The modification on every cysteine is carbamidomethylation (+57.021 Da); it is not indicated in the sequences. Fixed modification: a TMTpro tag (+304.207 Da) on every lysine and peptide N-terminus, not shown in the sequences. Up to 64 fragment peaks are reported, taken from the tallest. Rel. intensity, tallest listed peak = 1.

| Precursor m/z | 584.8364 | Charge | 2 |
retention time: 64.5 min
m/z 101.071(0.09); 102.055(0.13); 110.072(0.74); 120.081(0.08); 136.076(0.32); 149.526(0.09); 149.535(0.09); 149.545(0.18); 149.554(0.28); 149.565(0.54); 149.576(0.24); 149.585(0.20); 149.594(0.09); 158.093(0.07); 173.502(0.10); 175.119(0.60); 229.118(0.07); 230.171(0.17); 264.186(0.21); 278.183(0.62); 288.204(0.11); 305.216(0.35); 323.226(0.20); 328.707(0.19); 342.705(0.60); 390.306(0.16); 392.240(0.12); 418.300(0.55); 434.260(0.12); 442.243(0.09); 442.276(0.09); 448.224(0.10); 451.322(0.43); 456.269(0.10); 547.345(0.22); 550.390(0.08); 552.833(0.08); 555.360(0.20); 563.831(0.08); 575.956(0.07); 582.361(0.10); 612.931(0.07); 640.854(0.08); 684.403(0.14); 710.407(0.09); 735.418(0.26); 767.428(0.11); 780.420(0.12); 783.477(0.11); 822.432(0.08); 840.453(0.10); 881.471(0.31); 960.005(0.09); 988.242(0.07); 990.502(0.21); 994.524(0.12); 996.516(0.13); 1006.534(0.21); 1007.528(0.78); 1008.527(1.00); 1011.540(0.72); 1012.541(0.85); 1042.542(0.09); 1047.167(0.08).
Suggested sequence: ELYGNIR
Confidence: 99%
Calculated mass: 1167.6573 Da
Precursor mass error: +0.8 ppm
Intensity explained: 19%
Bonds covered: 6 of 6
Residues the ladder does not order: none
Identified fragments: imm E = 102.055; imm Y = 136.076; y1-17 = 158.093; y1 = 175.119; y2 = 288.204; intact tag = 305.216; b1 = 434.260; y4-17 = 442.243; b2 = 547.345; b3 = 710.407; y6 = 735.418; b4 = 767.428; b5 = 881.471

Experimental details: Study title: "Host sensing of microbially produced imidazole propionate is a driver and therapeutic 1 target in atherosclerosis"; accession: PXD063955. In terms of species, the sample is from Mus musculus. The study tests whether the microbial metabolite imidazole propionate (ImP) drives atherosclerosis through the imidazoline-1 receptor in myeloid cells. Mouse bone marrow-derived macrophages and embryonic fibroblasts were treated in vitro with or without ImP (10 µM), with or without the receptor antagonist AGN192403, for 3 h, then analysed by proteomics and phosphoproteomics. Cleaved with trypsin. Fragmentation was carried out by HCD, with Orbitrap Fusion as the instrument.